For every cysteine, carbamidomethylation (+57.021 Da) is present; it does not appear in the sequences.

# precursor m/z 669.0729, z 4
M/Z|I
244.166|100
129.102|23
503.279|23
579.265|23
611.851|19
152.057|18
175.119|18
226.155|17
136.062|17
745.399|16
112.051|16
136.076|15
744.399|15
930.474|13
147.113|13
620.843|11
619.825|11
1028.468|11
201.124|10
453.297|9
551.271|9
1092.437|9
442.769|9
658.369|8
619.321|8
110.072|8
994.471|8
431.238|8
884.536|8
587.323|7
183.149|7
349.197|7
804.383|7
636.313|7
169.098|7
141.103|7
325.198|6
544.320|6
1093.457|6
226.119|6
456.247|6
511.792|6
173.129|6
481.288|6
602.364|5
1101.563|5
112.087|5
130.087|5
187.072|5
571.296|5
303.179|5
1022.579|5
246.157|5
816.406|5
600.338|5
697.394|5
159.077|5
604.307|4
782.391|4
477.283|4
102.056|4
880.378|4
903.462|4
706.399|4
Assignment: RVS[Phospho]GVPAGAGSDVHTTPTSASNLQQR
Conf.: 0.90
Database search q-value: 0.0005; Protein: Histone deacetylase HosB (hda-4, Q7S8C9); Neutral mass: 2672.262 Da; Order not shown by the fragments: R1-V5, P6-G8, A9-T16, P17-T18, S19-A20
Annotation:
110.072,immonium H
112.087,immonium R-17
175.119,y1
303.179,y2
325.198,b3-98
431.238,y3
481.288,b5-98
544.320,y4
551.271,a5
579.265,b5
658.369,y5
706.399,b8-98
745.399,y6
804.383,b8
903.462,y8
1101.563,y10

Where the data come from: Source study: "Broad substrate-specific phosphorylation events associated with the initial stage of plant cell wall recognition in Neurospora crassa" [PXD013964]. Species sampled: Neurospora crassa. Sample details: strain: FGSC 2489; genotype: wild type; medium: Vogel's salts, pre-grown on 2% sucrose; treatment: D-glucose; dose: 2 mM; time: 2 minute; extract: IMAC phosphopeptide enrichment. The digesting enzyme was trypsin. The experiment used Q Exactive as its mass spectrometer.